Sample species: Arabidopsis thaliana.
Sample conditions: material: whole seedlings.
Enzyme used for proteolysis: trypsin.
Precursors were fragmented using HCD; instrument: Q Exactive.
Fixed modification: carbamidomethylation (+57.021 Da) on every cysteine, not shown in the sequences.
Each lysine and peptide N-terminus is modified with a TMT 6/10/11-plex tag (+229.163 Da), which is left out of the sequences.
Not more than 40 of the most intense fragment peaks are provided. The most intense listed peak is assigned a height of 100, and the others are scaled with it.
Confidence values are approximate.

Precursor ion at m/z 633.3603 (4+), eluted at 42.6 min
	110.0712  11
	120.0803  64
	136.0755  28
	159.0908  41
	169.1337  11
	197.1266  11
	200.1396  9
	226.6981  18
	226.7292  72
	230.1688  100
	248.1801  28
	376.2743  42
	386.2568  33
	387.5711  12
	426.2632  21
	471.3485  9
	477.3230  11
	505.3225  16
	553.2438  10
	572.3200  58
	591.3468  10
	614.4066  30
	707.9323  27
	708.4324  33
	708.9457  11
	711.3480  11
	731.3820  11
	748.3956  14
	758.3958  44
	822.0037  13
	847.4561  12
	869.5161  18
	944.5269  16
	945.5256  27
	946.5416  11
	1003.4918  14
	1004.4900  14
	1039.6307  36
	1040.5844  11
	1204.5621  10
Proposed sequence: GLGDWMNIIKPVNEEK [high]
Mass error: -4.4 ppm
Matched intensity: 46%
Cleavages seen: 9 of 15
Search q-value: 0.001
Order not shown by the fragments: G1-D4, M6-N7, I9-K10, N13-E14
Fragment annotation:
376.2743  y1
505.3225  y2
748.3956  y4
847.4561  y5
944.5269  y6
707.9323  y8^2+
572.3200  b4
758.3958  b5
1003.4918  b7
731.3820  y4-NH3
159.0908  imm W
230.1688  cleaved tag
708.4324  y8^2+ isotope
708.9457  y8^2+ 2nd isotope
1004.4900  b7 isotope